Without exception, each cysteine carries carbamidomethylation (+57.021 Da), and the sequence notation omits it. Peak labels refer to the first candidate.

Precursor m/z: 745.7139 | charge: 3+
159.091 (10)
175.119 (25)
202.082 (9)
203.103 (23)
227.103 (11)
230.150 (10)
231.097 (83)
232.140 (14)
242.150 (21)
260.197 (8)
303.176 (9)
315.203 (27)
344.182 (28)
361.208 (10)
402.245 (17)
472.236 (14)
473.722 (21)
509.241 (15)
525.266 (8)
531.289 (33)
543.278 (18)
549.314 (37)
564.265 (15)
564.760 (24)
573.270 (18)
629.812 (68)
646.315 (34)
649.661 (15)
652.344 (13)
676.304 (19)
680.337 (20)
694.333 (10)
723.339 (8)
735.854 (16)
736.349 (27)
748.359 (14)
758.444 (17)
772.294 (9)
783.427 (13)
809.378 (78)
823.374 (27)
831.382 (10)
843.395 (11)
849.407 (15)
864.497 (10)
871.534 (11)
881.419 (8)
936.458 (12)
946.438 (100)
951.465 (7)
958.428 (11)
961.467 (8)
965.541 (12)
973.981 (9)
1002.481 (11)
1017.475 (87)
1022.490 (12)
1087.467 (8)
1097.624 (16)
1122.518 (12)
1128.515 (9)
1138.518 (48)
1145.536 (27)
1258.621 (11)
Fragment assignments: 315.203 y3+, 549.314 y10++, 676.304 b5+, 758.444 y7+, 823.374 b6+, 871.534 y8+, 936.458 b7+, 1097.624 y10+, 1138.518 b9+
Best candidate: ERENFFLSDPELTDKVPAK - good
Modified residues: none
Calculated monoisotopic mass: 2234.1219 Da
Explained intensity: 16%
Backbone bonds with an ion: 7 of 18
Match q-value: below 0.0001
Protein: Acyl-coenzyme A oxidase (A0A7M7G294)
Protein positions: 56-74
Species: Nasonia vitripennis

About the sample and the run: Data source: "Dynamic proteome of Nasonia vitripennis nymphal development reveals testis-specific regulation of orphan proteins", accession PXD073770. The analysed material came from Nasonia vitripennis. Cleaved with trypsin. Analysis was carried out on Q Exactive HF.